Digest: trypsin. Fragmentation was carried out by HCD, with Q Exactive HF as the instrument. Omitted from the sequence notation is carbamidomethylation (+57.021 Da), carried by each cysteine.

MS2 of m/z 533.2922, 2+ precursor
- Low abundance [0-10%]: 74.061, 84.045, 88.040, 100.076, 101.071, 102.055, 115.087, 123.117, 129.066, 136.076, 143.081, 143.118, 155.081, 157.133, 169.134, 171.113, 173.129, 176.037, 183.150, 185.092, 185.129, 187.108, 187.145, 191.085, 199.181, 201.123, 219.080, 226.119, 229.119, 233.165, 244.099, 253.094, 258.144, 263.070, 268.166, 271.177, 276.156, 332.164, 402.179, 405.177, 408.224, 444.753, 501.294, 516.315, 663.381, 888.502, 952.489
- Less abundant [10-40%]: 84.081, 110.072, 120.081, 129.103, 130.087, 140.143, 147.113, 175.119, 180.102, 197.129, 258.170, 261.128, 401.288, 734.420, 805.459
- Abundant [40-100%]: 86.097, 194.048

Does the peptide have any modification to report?
Yes, list oxidation on M2.

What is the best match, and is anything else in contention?
IM[+15.9949]AAFDIIR - very strong, 99%

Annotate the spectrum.
L/I immonium (86.097), D immonium (88.040), F immonium (120.081), y1 (175.119), b2-CH4SO (197.129), b2 (261.128), b3-CH4SO (268.166), y2-NH3 (271.177), b3 (332.164), y3 (401.288), int(AAFD) (405.177), parent-CH4SO^2+ (501.294), y4 (516.315), y5 (663.381), y6 (734.420), y7 (805.459), y8 (952.489)

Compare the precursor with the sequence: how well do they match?
Since the calculated m/z is 533.2917, the error works out to +0.9 ppm.

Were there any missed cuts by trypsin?
Zero missed sites.